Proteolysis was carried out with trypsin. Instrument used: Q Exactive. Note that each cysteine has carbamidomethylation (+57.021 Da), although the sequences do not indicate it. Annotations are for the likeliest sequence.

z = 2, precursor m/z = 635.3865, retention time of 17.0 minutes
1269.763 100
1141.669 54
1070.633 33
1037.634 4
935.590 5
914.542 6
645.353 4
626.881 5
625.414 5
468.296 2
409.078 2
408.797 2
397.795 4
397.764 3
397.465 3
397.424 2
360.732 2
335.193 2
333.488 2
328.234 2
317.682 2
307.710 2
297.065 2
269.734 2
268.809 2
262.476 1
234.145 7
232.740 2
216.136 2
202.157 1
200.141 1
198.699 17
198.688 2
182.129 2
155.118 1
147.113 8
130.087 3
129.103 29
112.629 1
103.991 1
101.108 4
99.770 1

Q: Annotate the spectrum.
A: 147.11 [y1 +K]; 234.15 [y2 +S]; 335.19 [y3 +T]; 645.35 [y6 +PVN]; 914.54 [y8 +IR]; 1070.63 [y10 +GV]; 1141.67 [y11 +A]; 200.14 [b2 +KA]; 625.41 [b6]; 468.30 [b9²⁺ +PVN]; 129.10 [y1-H2O]; 130.09 [y1-NH3]; 216.14 [y2-H2O]; 182.13 [b2-H2O]; 101.11 [a1]; 1269.76 [precursor]

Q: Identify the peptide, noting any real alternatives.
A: KAGVIRPVNTSK, probability 0.99

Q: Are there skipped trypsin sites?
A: Number missed: 1, directly after K1.